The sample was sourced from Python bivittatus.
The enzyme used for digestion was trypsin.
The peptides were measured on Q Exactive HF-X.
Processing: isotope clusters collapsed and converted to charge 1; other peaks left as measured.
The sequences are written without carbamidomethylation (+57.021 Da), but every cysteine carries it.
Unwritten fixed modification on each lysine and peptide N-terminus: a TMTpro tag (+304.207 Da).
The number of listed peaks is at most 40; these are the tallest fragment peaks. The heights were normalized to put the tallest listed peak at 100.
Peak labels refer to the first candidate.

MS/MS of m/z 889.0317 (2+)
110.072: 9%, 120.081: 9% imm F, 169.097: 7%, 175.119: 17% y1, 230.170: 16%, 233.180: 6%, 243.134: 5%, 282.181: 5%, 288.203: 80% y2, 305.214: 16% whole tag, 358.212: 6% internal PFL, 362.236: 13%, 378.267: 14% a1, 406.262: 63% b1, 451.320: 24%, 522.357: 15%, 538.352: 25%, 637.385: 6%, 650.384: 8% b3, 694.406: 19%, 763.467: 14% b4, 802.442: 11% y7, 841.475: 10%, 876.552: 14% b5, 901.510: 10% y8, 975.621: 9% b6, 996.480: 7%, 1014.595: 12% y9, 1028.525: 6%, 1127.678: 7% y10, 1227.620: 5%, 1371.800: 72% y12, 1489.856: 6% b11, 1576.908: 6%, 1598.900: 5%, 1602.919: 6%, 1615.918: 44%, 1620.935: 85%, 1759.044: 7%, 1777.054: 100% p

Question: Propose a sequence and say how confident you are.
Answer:
1. TPFLLVGTQIDLR (0.99)

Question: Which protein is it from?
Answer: Cell division control protein 42 homolog (CDC42, A0A9F3QSW9), residues 108 to 120.

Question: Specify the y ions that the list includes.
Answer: y1, y2, y7, y8, y9, y10 and y12.

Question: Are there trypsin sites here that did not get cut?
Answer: No, none.